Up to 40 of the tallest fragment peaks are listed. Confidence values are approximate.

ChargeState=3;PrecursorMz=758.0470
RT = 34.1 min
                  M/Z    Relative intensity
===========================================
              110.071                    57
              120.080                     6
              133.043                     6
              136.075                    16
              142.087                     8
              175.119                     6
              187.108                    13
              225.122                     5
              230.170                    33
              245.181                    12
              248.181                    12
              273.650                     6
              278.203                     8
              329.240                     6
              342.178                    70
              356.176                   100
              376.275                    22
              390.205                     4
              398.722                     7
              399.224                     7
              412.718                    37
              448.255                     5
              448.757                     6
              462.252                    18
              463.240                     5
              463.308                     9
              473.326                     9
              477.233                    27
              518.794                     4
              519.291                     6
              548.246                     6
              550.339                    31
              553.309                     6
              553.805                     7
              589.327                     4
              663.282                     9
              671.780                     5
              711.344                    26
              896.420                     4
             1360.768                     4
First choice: [TMT6plex]-C[Carbamidomethyl]SPHLVLSALTSDNHGATY (confidence 85%) or anything else (confidence 15%)
Elemental formula: C95[13C]4H155N26[15N]O32S; Mass error: +1.5 ppm; Intensity explained: 55%; Cleavages seen: 7 of 18; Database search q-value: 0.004; Species: Homo sapiens; Peptide ends: one end was not made by the enzyme
Peak labels: 110.071 = H immonium, 133.043 = C(cam) immonium, 136.075 = Y immonium, 230.170 = whole tag, 356.176 = b4++, 390.205 = b1, 412.718 = b5++, 462.252 = b6++, 477.233 = b2, 518.794 = b7++, 548.246 = y5, 553.309 = b8-H2O++, 553.805 = b8-H2O++ isotope, 711.344 = b4

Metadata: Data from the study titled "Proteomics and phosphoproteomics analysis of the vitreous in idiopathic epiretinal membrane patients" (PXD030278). Organism: Homo sapiens. Sample details: material: vitreous humor. Digestion was done with trypsin. MS/MS on Orbitrap Exploris 480, fragmentation by HCD.